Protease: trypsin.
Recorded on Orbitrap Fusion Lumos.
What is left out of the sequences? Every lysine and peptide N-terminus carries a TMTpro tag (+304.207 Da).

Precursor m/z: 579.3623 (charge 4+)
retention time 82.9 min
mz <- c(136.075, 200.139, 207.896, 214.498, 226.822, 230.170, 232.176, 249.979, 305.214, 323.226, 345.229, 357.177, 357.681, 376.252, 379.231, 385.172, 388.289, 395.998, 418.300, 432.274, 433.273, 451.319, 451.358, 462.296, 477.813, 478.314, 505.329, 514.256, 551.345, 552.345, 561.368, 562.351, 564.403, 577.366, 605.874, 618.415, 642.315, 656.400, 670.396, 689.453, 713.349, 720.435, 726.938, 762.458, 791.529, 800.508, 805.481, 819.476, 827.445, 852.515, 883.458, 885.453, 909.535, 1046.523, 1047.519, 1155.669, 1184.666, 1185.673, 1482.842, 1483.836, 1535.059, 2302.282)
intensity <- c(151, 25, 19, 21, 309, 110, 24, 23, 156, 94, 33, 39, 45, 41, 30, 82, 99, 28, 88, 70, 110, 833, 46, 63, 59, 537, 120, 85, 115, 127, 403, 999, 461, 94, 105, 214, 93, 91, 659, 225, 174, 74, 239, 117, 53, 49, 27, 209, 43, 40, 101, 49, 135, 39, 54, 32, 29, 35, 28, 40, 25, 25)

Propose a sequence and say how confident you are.
FAKPTGELANLLK (almost certain)

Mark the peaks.
tag ion = 305.214; int PTGE = 385.172; y1+ = 451.319; b3++ = 478.314; y2+ = 564.403; b5++ = 577.366; b6++ = 605.874; b7++ = 670.396; b8++ = 726.938; b9++ = 762.458; y4+ = 791.529; b10++ = 819.476
Likely also present: LSIAYGIAQAMHR [z=3] - b2+ = 505.329; y4+ = 514.256; b3+ = 618.415; y5+ = 642.315; b4+ = 689.453; y6+ = 713.349; b5+ = 852.515; y8+ = 883.458; b6+ = 909.535; y9+ = 1046.523